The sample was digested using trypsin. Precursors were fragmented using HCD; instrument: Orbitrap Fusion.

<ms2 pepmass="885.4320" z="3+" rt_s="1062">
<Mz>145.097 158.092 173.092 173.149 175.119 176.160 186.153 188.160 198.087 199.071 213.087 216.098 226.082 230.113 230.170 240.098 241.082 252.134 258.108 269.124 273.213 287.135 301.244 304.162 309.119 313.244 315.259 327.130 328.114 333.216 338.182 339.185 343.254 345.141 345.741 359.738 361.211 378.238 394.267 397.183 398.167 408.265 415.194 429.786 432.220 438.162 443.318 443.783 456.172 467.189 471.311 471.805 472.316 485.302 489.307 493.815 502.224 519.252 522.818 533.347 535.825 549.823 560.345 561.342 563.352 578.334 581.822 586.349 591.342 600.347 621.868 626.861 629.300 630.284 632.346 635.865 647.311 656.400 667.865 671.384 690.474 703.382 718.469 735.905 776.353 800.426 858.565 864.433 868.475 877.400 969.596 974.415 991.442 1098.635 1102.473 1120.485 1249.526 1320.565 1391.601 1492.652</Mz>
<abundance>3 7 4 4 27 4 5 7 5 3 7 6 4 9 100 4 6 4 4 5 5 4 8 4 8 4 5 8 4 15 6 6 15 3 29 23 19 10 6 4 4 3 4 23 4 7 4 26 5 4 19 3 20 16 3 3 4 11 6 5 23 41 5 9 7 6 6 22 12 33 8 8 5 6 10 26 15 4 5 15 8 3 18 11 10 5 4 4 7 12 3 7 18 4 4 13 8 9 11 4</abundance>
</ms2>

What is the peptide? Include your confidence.
[TMT6plex]-MK[TMT6plex]PAM[Oxidation]ETAAEENTEQSQER
Confidence in the match: 99%

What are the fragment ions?
158.09 y1-17, 175.12 y1, 230.17 whole tag, 287.14 y2-17, 304.16 y2, 327.13 ENT-18 internal, 333.22 a1, 345.14 ENT internal, 359.74 b2^2, 361.21 b1, 408.27 b3^2, 415.19 y3-17, 432.22 y3, 443.78 b4^2, 502.22 y4-17, 519.25 y4, 581.82 b6^2, 629.30 y5-18, 630.28 y5-17, 632.35 b7^2, 647.31 y5, 667.87 b8^2, 690.47 a2, 703.38 b9^2, 718.47 b2, 776.35 y6, 877.40 y7, 969.60 b5-64, 974.42 y8-17, 991.44 y8, 1098.64 b6-64, 1102.47 y9-18, 1120.49 y9, 1249.53 y10, 1320.57 y11, 1391.60 y12, 1492.65 y13